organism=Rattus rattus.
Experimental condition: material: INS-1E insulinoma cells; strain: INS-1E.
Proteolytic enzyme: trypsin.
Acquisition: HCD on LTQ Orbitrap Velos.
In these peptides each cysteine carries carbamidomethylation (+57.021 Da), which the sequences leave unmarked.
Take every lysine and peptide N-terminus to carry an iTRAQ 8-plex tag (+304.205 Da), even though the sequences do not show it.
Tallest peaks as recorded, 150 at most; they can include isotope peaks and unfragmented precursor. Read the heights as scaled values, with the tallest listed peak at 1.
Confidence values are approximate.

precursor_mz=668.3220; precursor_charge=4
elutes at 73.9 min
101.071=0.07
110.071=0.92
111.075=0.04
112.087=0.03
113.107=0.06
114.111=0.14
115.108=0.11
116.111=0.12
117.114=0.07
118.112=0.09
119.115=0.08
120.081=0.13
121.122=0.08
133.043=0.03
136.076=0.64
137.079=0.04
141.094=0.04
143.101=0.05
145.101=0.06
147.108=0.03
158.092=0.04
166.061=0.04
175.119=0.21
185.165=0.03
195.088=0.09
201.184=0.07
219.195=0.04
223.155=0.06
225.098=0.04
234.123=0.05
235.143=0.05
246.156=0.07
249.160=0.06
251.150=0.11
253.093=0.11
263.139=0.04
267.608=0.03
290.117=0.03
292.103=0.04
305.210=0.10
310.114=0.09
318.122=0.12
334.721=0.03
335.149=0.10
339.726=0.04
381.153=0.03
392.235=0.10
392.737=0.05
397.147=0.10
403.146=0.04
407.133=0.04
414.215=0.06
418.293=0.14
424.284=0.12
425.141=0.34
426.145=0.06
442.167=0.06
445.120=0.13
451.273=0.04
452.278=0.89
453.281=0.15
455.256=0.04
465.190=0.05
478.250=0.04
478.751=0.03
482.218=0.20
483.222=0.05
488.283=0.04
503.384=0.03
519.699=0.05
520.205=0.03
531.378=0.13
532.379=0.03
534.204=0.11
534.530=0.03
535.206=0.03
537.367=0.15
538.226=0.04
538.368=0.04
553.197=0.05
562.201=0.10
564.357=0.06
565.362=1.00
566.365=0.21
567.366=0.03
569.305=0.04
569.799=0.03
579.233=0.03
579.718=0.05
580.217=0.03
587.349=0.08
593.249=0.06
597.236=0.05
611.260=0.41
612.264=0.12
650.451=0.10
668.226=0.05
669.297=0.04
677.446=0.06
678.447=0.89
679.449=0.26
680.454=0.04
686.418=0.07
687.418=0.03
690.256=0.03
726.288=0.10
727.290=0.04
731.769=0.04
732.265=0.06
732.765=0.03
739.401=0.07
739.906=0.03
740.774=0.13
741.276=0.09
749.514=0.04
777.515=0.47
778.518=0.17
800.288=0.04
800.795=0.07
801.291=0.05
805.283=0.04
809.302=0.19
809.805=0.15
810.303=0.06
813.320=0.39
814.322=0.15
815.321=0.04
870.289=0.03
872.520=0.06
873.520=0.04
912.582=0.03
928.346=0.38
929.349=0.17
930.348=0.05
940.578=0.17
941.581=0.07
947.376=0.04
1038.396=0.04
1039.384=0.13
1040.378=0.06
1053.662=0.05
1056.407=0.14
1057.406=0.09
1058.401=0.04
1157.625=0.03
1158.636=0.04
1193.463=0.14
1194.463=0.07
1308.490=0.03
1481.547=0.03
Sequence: FLLVYLHGDDHQDSDEFCR (prob. 90%)
Modified residues: only the fixed ones
Molecular formula: C111[13C]7H172N31[15N]O37S
Monoisotopic mass: 2669.2487 Da
Precursor mass error: +3.8 ppm
Cleavages seen: 17 of 18
Order taken from the database: G8-D9
What each peak is: {"101.071": "Q immonium", "110.071": "H immonium", "111.075": "H immonium 13C", "112.087": "R-17 immonium", "113.107": "tag reporter", "114.111": "tag reporter", "115.108": "tag reporter", "116.111": "tag reporter", "117.114": "tag reporter", "118.112": "tag reporter", "119.115": "tag reporter", "121.122": "tag reporter", "133.043": "C(cam) immonium", "136.076": "Y immonium", "137.079": "Y immonium 13C", "158.092": "y1-17", "175.119": "y1", "195.088": "internal-HG", "223.155": "internal-LH-28", "225.098": "internal-DH-28", "235.143": "internal-VY-28", "251.150": "internal-LH", "253.093": "internal-DH", "263.139": "internal-VY", "305.210": "cleaved tag", "310.114": "internal-HGD", "318.122": "y2-17", "335.149": "y2", "381.153": "internal-DHQ", "414.215": "internal-YLH", "424.284": "a1", "425.141": "internal-HGDD", "426.145": "internal-HGDD 13C", "452.278": "b1", "453.281": "b1 13C", "465.190": "y3-17", "482.218": "y3", "483.222": "y3 13C", "519.699": "y8-18^2", "520.205": "y8-18^2 13C", "537.367": "a2", "538.368": "a2 13C", "565.362": "b2", "566.365": "b2 13C", "567.366": "b2 13C2", "593.249": "y4-18", "597.236": "y9^2", "611.260": "y4", "612.264": "y4 13C", "650.451": "a3", "678.447": "b3", "679.449": "b3 13C", "680.454": "b3 13C2", "726.288": "y5", "727.290": "y5 13C", "731.769": "y12-18^2", "732.265": "y12-17^2", "732.765": "y12-17^2 13C", "739.401": "b10^2", "739.906": "b10^2 13C", "740.774": "y12^2", "741.276": "y12^2 13C", "749.514": "a4", "777.515": "b4", "778.518": "b4 13C", "800.795": "y13-17^2", "801.291": "y13-17^2 13C", "809.302": "y13^2", "809.805": "y13^2 13C", "810.303": "y13^2 13C2", "813.320": "y6", "814.322": "y6 13C", "815.321": "y6 13C2", "912.582": "a5", "928.346": "y7", "929.349": "y7 13C", "930.348": "y7 13C2", "940.578": "b5", "941.581": "b5 13C", "947.376": "y15^2", "1038.396": "y8-18", "1039.384": "y8-17", "1040.378": "y8-17 13C", "1053.662": "b6", "1056.407": "y8", "1057.406": "y8 13C", "1058.401": "y8 13C2", "1193.463": "y9", "1194.463": "y9 13C", "1308.490": "y10"}